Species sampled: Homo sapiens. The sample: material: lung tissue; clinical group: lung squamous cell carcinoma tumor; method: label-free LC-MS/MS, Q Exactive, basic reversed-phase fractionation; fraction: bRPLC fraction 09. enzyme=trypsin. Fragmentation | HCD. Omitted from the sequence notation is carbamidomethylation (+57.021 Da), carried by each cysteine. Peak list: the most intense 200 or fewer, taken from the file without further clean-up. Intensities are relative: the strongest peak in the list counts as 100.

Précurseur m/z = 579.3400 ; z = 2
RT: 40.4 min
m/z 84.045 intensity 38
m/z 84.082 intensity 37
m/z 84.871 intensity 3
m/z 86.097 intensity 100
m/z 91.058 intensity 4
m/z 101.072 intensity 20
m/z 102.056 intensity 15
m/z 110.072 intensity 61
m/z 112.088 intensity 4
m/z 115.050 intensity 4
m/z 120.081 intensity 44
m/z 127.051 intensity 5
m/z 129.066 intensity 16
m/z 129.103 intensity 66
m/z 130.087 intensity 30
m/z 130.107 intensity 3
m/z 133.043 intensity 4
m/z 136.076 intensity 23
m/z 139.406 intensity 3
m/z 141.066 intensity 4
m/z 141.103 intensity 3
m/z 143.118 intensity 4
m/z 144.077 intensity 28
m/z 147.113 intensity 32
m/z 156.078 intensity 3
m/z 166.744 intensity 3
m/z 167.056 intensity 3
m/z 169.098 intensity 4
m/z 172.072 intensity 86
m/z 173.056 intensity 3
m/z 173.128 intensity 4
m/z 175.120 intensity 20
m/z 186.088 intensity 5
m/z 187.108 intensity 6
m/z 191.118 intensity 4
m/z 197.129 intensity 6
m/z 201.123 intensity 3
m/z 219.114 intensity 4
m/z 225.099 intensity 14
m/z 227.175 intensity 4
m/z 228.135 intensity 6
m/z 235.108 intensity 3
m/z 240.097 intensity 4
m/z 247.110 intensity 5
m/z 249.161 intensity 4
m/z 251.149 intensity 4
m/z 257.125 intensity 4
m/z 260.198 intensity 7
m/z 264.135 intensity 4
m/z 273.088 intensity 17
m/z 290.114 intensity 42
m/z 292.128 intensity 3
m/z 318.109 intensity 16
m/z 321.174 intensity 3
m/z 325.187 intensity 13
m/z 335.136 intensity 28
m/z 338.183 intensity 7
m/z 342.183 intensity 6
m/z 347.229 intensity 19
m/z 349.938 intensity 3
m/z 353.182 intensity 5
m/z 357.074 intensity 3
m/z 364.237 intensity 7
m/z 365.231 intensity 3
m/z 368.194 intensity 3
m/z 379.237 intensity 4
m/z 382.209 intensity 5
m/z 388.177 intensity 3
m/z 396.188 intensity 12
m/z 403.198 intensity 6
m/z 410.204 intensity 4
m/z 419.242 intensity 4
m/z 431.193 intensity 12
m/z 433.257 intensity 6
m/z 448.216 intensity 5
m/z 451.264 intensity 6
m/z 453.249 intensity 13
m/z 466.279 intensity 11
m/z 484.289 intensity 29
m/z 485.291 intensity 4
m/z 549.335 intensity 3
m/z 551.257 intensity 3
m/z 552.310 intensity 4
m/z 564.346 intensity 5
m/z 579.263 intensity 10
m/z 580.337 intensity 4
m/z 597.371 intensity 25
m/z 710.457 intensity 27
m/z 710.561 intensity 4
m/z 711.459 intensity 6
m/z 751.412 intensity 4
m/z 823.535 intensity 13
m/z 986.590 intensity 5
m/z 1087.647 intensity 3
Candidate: [+43.0058]-QYLLLHSLK
Estimated probability: 0.99
Runners-up: nothing close
PTMs: carbamylation on the N-terminus; Formula: C54H88N14O14; Mass error: +4.3 ppm; Share of listed intensity explained: 66%; Bonds covered: 8 of 8; Protein match: Cullin-associated NEDD8-dissociated protein 1 (CAND1, Q86VP6); Location: 906-914; Protein's organism: Homo sapiens; Residues the ladder does not order: none
What each peak is: imm(Q-NH3) = 84.045, imm(K-NH3) = 84.082, imm(L/I) = 86.097, imm(Q) = 101.072, imm(H) = 110.072, y_1-H2O = 129.103, y_1-NH3 = 130.087, y_1-H2O isotope = 130.107, imm(Y) = 136.076, a_1 = 144.077, y_1 = 147.113, b_1 = 172.072, internal SL-CO = 173.128, internal SL = 201.123, internal HS = 225.099, internal LL = 227.175, internal LH = 251.149, y_2 = 260.198, b_2-NH3 = 318.109, b_2 = 335.136, internal LHS = 338.183, y_3 = 347.229, internal LLH = 364.237, b_3-NH3 = 431.193, b_3 = 448.216, internal LLHS = 451.264, y_4-H2O = 466.279, y_4 = 484.289, y_4 isotope = 485.291, y_5 = 597.371, y_6 = 710.457, y_6 isotope = 711.459, y_7 = 823.535